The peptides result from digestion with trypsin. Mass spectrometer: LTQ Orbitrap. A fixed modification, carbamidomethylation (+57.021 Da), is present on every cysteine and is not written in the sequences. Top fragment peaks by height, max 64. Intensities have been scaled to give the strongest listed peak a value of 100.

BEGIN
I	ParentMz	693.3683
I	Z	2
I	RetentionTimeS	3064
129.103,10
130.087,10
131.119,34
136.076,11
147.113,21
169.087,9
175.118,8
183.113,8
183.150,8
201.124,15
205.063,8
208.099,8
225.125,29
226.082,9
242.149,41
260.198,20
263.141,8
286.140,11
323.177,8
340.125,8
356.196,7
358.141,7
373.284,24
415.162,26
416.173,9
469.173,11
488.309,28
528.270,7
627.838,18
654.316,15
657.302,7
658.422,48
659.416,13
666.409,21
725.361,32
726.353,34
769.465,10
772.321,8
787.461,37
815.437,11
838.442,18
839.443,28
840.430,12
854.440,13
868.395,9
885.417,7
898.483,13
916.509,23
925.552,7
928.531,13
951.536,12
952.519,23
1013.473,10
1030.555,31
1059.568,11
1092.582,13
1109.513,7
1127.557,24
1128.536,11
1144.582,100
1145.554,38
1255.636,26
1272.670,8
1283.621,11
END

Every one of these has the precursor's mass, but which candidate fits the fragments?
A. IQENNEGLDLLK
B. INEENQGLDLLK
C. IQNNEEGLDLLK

Candidate C. Ion types: b and y; matched: 9 for A, 6 for B and 12 for C.

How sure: confident
Marked peaks: 129.103 is y1-H2O, 130.087 is y1-NH3, 147.113 is y1, 225.125 is b2-NH3, 242.149 is b2, 260.198 is y2, 286.140 is internal-GLD, 356.196 is b3, 373.284 is y3, 488.309 is y4, 658.422 is y6, 769.465 is y7-H2O, 787.461 is y7, 898.483 is y8-H2O, 916.509 is y8, 1013.473 is b9, 1030.555 is y9, 1109.513 is b10-NH3, 1127.557 is y10-NH3, 1144.582 is y10, 1255.636 is y11-NH3, 1272.670 is y11